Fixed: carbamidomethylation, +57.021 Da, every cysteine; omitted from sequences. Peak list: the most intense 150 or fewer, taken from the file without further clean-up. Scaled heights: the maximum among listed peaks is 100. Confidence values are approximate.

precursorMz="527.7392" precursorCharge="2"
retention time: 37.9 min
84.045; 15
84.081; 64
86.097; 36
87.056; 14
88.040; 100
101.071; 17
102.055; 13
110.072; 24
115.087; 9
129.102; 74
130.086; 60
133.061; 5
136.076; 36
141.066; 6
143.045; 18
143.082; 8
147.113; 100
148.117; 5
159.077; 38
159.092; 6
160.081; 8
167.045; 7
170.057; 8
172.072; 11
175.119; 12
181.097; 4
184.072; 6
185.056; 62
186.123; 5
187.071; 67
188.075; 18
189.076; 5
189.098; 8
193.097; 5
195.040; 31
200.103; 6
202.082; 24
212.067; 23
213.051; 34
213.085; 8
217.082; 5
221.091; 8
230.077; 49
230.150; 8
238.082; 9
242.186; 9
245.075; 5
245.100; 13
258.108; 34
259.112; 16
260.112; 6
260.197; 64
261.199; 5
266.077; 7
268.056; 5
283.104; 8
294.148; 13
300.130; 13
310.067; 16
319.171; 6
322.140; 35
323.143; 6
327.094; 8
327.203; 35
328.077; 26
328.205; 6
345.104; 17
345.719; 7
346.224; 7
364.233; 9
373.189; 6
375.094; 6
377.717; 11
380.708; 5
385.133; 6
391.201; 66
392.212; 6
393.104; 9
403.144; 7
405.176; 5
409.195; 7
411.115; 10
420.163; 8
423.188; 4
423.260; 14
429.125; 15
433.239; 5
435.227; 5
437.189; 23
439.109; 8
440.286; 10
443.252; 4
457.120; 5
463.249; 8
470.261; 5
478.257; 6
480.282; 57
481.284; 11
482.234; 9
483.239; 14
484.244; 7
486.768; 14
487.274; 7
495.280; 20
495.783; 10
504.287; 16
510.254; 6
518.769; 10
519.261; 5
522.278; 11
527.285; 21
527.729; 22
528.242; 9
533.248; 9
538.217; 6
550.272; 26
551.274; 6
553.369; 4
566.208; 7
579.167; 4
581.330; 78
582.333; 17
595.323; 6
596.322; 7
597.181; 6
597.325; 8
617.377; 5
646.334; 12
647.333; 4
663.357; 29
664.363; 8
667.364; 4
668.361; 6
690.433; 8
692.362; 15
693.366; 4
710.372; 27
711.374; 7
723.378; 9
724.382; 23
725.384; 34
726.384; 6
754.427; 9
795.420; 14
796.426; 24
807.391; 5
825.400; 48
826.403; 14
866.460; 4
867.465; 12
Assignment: DNDETGYLK
Confidence: 99%
Theoretical neutral mass: 1053.4615 Da
Bond coverage: 7 of 8
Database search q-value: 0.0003
Protein match: TPR domain protein (PBR_1107, D8E017)
Residues: 409-417
Organism: Segatella baroniae
Neutral mass: 1053.464 Da
Matched peaks:
ion	m/z
y1	147.11
y2	260.20
y3	423.26
y4	480.28
y5	581.33
y6	710.37
y7	825.40
b2	230.08
b3	345.10
y1-H2O	129.10
y1-NH3	130.09
y2-H2O	242.19
y6-H2O	692.36
y7-H2O	807.39
b2-H2O	212.07
b2-NH3	213.05
b3-H2O	327.09
b3-NH3	328.08
b4-NH3	457.12
a1	88.04
a2	202.08
int TGY	322.14
int DETG	403.14
int TGYL	435.23
imm E-H2O	84.05
imm K-NH3	84.08
imm L/I	86.10
imm N	87.06
imm E	102.06
imm Y	136.08
y1 isotope	148.12
y2 isotope	261.20
int TGY isotope	323.14
y4 isotope	481.28
y5 isotope	582.33
y6-H2O isotope	693.37
y6 isotope	711.37
y7 isotope	826.40
Probably co-isolated: DAAAGAIYGSR, 2+, precursor 526.26. Ions: y1 175.12, b2 187.07, b3 258.11, y3 319.17, y4 482.23, y5 595.32, y7 723.38

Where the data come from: Taxon: Segatella baroniae B14. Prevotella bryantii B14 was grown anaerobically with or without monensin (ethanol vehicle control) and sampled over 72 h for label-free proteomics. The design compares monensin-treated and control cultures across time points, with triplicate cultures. Recorded for this sample: strain: B14; material: cells; medium: M2-B. Digestion protease: trypsin. Instrument used: Q Exactive HF. Fragmentation used: HCD.